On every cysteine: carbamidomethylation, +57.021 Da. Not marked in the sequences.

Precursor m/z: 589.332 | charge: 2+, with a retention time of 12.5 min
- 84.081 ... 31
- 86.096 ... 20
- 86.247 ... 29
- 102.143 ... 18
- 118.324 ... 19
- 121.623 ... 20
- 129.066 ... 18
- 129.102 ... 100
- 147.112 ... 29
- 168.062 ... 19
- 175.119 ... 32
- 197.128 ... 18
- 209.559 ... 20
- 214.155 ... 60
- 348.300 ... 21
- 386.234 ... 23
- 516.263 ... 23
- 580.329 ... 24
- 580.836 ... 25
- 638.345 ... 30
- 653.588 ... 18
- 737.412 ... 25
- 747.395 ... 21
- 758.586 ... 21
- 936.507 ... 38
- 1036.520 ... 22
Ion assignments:
147.112,y1 +K
638.345,y5
737.412,y6 +V
936.507,y8 +AQ
129.102,y1-H2O
386.234,y3-H2O
214.155,a2
580.329,prec-H2O++
84.081,imm K-NH3
86.096,imm L/I
580.836,prec-H2O++ M+1
Top hit: QIAQVAYEKK
Chance of being right: 90%
Modifications: none
Share of listed intensity explained: 56%
Cleavages seen: 4 of 9
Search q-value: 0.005
From protein: NAD(P)-binding domain-containing protein (ASPBRDRAFT_46826, A0A1L9UAC9)
Taxon: Aspergillus brasiliensis
Neutral mass: 1176.649 Da

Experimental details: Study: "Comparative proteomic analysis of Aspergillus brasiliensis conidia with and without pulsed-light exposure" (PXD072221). Sample organism: Aspergillus brasiliensis CBS 101740. Experimental condition: strain: CBS 101740; material: conidia; treatment: untreated control; dose: 0 J/cm2. Proteolysis: trypsin. Run on Q Exactive HF.